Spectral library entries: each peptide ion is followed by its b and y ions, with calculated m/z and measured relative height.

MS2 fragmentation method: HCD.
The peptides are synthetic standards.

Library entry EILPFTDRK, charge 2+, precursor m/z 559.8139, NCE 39
147.1128 [10] y1
243.1339 [440] b2
303.2139 [240] y2
382.2085 [240] y6 2+
418.2408 [30] y3
438.7505 [10] y7 2+
519.2885 [220] y4
666.3569 [350] y5
763.4097 [1000] y6
876.4938 [130] y7

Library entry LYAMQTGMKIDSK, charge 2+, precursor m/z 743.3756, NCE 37
147.1128 [210] y1
234.1448 [580] y2
277.1547 [1000] b2
348.1918 [670] b3
349.1718 [150] y3
462.2558 [160] y4
590.3508 [210] y5
721.3913 [90] y6
778.4128 [310] y7
879.4604 [440] y8
1007.5190 [100] y9
1138.5594 [190] y10
1209.5966 [220] y11

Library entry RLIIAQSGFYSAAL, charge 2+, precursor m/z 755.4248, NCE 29
132.1019 [240] y1
203.1390 [620] y2
270.1924 [40] b2
274.1761 [90] y3
361.2082 [80] y4
383.2765 [210] b3
391.7478 [40] b7 2+
420.2585 [120] b8 2+
493.7927 [370] b9 2+
496.3606 [400] b4
567.3977 [240] b5
575.3244 [160] b10 2+
618.8404 [260] b11 2+
654.3589 [60] b12 2+
671.3399 [10] y6
689.8775 [40] b13 2+
695.4563 [410] b6
728.3614 [10] y7
782.4883 [150] b7
839.5098 [650] b8
986.5782 [1000] b9
1014.4891 [10] y10
1149.6415 [310] b10
1236.6736 [180] b11
1307.7107 [280] b12
1378.7478 [70] b13

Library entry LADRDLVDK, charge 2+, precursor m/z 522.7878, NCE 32
147.1128 [660] y1
185.1284 [100] b2
262.1397 [910] y2
286.1454 [30] b5 2+
300.1554 [30] b3
342.6874 [30] b6 2+
361.2082 [100] y3
373.2138 [120] y6 2+
430.7273 [30] y7 2+
449.7351 [30] b8 2+
456.2565 [40] b4
466.2458 [140] y8 2+
474.2922 [140] y4
571.2834 [380] b5
589.3192 [10] y5
684.3675 [550] b6
745.4203 [30] y6
783.4359 [890] b7
860.4472 [130] y7
898.4629 [1000] b8
931.4843 [160] y8

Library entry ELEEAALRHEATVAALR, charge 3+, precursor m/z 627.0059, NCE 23
175.1190 [50] y1
243.1339 [210] b2
359.2401 [20] y3
372.1765 [80] b3
430.2773 [90] y4
456.7429 [20] b8 2+
484.2696 [120] y9 2+
501.2191 [20] b4
525.2723 [80] b9 2+
529.3456 [70] y5
562.3202 [160] y10 2+
572.2562 [20] b5
589.7936 [250] b10 2+
618.8622 [220] y11 2+
625.3122 [200] b11 2+
630.3933 [180] y6
643.2933 [50] b6
654.3807 [380] y12 2+
675.8361 [90] b12 2+
689.8993 [430] y13 2+
701.4304 [220] y7
725.3702 [50] b13 2+
754.4206 [540] y14 2+
796.4073 [40] b15 2+
818.9419 [1000] y15 2+
830.4730 [70] y8
875.4839 [40] y16 2+
912.4785 [40] b8
967.5320 [50] y9

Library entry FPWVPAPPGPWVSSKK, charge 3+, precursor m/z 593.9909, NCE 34
147.1128 [150] y1
245.1284 [90] b2
275.2078 [30] y2
362.2398 [30] y3
416.2398 [190] y7 2+
431.2078 [170] b3
444.7505 [20] y8 2+
449.2718 [140] y4
493.2769 [130] y9 2+
530.2762 [340] b4
541.8033 [1000] y10 2+
548.3402 [120] y5
577.3218 [30] y11 2+
625.8482 [80] y12 2+
627.3289 [30] b5
675.3824 [50] y13 2+
698.3661 [690] b6
734.4196 [120] y6
831.4723 [170] y7
888.4938 [220] y8
949.4930 [80] b9
985.5466 [470] y9
1082.5994 [100] y10
1250.6892 [40] y12

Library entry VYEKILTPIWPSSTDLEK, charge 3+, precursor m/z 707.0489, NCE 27
147.1128 [20] y1
263.1390 [40] b2
389.2395 [30] y3
438.7191 [560] y8 2+
472.7762 [90] b8 2+
504.2664 [10] y4
520.2766 [20] b4
531.7587 [220] y9 2+
588.3008 [20] y10 2+
622.3579 [100] b10 2+
633.3607 [40] b5
636.8271 [50] y11 2+
687.3510 [20] y12 2+
692.3461 [60] y6
746.4447 [70] b6
779.3781 [160] y7
847.4924 [150] b7
876.4309 [1000] y8
1057.6292 [400] b9
1062.5103 [190] y9
1243.7085 [100] b10